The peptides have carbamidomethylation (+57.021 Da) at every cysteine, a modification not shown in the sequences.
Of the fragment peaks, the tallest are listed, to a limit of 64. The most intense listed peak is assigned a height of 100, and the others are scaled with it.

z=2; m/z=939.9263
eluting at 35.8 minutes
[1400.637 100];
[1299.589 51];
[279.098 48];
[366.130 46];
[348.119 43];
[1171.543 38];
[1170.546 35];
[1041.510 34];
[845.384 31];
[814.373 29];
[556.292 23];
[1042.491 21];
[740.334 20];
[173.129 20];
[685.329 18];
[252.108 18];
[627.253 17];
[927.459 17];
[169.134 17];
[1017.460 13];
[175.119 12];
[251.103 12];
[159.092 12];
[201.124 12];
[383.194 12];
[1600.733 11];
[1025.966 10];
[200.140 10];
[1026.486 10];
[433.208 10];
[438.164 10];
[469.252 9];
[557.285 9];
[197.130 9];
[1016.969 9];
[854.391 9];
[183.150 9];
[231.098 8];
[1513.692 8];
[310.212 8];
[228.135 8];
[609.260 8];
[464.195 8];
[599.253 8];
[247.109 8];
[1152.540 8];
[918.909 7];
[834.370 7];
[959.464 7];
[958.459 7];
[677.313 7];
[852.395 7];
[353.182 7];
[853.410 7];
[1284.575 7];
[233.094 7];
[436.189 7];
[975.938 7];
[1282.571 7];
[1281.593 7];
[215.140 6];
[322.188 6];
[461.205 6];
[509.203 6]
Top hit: YDSITEENLEESFFR
Match probability: 99%
Competing matches: none
PTMs: none
Molecular formula: C83H119N19O31
Monoisotopic mass: 1877.8319 Da
Error: +3.2 ppm
Explained intensity: 61%
Bonds covered: 13 of 14
Neutral mass: 1877.838 Da
Interpreted peaks:
y11+	1400.637
y10+	1299.589
b2+	279.098
b3+	366.130
b3-H2O+	348.119
y9+ M+1	1171.543
y9+	1170.546
y8+	1041.510
y6+	814.373
y4+	556.292
internal SI-CO	173.129
y5+	685.329
y7+	927.459
y1+	175.119
a2+	251.103
internal SI	201.124
internal NL-CO	200.140
y3+	469.252
internal IT-H2O	197.130
internal TE	231.098
internal NL	228.135
y9-H2O+	1152.540
y10-NH3+	1282.571
internal IT	215.140
y2+	322.188
b4-H2O+	461.205

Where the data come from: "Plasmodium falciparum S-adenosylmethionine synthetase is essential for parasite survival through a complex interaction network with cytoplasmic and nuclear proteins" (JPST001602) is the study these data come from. Proteolysis: trypsin. Fragmented by HCD.